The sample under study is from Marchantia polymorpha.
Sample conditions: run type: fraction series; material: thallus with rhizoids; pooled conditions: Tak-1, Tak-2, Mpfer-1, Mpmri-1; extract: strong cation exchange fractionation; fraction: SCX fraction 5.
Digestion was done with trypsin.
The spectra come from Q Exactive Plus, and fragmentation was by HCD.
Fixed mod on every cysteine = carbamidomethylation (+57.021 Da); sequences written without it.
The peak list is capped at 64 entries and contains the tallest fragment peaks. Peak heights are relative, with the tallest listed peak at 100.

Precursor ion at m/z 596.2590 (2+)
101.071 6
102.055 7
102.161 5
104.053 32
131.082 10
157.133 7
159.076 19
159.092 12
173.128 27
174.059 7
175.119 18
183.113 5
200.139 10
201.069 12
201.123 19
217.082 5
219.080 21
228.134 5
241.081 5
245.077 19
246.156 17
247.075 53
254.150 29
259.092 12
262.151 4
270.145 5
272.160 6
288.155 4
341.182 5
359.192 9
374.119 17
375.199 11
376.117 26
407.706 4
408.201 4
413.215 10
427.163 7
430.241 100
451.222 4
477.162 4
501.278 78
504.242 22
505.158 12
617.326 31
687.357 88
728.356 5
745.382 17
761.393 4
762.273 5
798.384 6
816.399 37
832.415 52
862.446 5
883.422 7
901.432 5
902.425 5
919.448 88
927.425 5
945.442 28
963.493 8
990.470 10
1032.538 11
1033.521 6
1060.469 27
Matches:
1. MDEEWAPASR - almost certain, 99%
PTMs: none
Molecular formula: C50H74N14O18S
Precursor error: +0.7 ppm
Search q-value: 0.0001
Protein's organism: Marchantia polymorpha
Measured neutral mass: 1190.503 Da
Order not fixed by the main ion series: P7-A8
Peak annotations: 430.241 -> y4, 687.357 -> y6, 501.278 -> y5, 247.075 -> b2, 816.399 -> y7, 104.053 -> imm M, 945.442 -> y8, 1060.469 -> y9, 376.117 -> b3, 219.080 -> a2, 245.077 -> DE internal, 175.119 -> y1, 374.119 -> DEE internal, 259.092 -> EE internal, 505.158 -> b4, 159.092 -> imm W, 413.215 -> y4-NH3, 102.055 -> imm E, 798.384 -> y7-H2O, 241.081 -> EE-H2O internal, 762.273 -> b6, 217.082 -> DE-CO internal, 927.425 -> y8-H2O, 262.151 -> y2, 477.162 -> a4
Likely interfering peptide: ASLSSQLEEAR (2+, m/z 595.80): 159.076 -> b2, 246.156 -> y2, 272.160 -> b3, 359.192 -> b4, 375.199 -> y3, 504.242 -> y4, 617.326 -> y5, 745.382 -> y6, 832.415 -> y7, 919.448 -> y8, 1032.538 -> y9